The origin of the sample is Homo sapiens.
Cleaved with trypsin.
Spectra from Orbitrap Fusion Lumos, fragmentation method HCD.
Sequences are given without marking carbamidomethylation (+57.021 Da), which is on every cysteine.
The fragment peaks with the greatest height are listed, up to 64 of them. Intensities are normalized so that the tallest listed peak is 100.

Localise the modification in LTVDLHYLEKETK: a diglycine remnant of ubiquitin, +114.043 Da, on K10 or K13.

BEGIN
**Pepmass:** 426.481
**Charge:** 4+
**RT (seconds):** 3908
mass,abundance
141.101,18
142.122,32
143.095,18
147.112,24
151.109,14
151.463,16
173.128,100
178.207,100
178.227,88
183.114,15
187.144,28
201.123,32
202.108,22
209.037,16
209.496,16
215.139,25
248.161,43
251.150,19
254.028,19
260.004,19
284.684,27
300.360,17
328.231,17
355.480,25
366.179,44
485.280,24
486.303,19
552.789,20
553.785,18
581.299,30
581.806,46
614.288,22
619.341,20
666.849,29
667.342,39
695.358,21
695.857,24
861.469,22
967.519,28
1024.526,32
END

Site: K10. Peptide: LTVDLHYLEK(gg)ETK. The evidence from y1 at 147.112 and y2 at 248.161 fits K10 and not K13.

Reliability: 0.99
What each peak is: 147.112 = y1; 187.144 = a2; 215.139 = b2; 248.161 = y2; 366.179 = y5-NH3++; 581.299 = y8++; 619.341 = y4; 695.358 = y10++; 695.857 = y10++ isotope; 861.469 = y6; 1024.526 = y7